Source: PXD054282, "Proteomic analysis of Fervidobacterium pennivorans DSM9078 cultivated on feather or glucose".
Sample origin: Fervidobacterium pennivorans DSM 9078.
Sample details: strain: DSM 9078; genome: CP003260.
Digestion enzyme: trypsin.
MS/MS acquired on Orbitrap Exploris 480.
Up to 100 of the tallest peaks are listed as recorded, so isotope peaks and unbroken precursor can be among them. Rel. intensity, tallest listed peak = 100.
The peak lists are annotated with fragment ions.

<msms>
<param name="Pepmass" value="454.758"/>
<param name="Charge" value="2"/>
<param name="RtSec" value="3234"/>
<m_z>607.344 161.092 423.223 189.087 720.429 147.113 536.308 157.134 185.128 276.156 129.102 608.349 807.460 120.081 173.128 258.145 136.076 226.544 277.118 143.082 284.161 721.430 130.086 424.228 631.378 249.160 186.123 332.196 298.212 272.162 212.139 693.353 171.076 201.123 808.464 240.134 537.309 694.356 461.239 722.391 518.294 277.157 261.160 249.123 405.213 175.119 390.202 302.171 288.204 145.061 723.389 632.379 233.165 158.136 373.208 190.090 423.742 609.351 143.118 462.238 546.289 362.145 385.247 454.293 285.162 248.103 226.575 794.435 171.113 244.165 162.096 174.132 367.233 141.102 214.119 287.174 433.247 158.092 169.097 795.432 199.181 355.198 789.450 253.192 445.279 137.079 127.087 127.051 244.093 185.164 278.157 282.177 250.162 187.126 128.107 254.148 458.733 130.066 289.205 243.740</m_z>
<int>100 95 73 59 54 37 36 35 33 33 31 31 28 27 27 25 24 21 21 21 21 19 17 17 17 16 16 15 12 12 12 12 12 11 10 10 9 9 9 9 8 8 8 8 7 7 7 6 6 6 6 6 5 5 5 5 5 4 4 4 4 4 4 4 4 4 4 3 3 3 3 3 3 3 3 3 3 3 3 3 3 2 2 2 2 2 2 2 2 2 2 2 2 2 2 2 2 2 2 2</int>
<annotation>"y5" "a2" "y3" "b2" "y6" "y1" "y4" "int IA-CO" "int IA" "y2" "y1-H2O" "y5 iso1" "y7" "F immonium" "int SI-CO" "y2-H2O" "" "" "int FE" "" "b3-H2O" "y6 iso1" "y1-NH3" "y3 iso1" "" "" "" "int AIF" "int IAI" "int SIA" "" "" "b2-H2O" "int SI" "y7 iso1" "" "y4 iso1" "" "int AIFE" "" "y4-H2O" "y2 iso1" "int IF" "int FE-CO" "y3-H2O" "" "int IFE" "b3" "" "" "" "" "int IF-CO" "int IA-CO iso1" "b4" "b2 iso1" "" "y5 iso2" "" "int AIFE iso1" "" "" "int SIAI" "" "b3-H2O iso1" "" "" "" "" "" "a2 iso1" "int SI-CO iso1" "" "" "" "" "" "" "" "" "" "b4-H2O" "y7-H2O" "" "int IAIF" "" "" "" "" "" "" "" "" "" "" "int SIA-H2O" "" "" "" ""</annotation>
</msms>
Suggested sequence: TSIAIFEK, 99%
Modified residues: none
Elemental formula: C42H69N9O13
Theoretical neutral mass: 907.5015 Da
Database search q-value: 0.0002
Species: Fervidobacterium pennivorans
Order not fixed by the main ion series: none